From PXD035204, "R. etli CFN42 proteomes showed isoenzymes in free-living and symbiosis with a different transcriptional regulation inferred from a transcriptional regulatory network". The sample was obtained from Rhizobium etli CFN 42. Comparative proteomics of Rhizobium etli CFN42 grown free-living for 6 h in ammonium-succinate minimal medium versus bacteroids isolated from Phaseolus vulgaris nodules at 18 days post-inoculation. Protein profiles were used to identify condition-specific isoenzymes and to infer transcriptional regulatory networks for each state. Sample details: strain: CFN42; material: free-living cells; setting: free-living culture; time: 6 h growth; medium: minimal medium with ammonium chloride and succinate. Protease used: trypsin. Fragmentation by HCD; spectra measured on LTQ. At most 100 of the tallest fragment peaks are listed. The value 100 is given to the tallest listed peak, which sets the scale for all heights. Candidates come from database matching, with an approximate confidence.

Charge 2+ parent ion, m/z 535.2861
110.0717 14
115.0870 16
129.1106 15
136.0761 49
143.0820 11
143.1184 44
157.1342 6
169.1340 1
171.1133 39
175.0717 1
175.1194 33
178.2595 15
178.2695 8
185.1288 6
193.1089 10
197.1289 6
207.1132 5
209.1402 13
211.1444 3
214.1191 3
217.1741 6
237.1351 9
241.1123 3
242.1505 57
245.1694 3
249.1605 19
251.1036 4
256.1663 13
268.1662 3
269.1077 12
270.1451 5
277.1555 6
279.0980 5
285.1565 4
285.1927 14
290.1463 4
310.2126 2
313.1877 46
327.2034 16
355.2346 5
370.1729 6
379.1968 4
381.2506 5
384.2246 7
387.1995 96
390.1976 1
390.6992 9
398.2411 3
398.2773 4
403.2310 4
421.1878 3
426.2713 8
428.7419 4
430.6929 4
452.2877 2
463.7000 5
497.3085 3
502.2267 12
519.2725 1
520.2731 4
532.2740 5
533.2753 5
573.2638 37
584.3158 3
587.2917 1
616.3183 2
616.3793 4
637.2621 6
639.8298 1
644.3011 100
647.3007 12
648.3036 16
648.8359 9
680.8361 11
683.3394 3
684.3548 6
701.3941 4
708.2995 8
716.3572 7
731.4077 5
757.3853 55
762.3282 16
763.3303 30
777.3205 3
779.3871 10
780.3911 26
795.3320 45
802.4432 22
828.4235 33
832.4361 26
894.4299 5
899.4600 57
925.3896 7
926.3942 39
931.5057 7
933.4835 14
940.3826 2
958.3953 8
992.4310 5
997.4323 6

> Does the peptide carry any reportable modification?
None to report.

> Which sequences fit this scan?
AVAAIAADPDR
Chance of being right: 0.99

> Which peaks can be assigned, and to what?
175.1194 is y(1) | 290.1463 is y(2) | 387.1995 is y(3) | 502.2267 is y(4) | 573.2638 is y(5) | 644.3011 is y(6) | 757.3853 is y(7) | 379.1968 is y(7)++ | 828.4235 is y(8) | 899.4600 is y(9) | 171.1133 is b(2) | 242.1505 is b(3) | 313.1877 is b(4) | 426.2713 is b(5) | 497.3085 is b(6) | 370.1729 is y(3)-NH3 | 143.1184 is a(2) | 285.1927 is a(4) | 398.2773 is a(5) | 157.1342 is internal AI-CO | 185.1288 is internal AI | 256.1663 is internal AAI | 327.2034 is internal AAIA | 355.2346 is internal VAAI
Probable second peptide in the scan: AAYDDELDR/2 at m/z 534.24, with 143.0820 is b(2) | 403.2310 is y(3) | 532.2740 is y(4) | 647.3007 is y(5) | 762.3282 is y(6) | 925.3896 is y(7)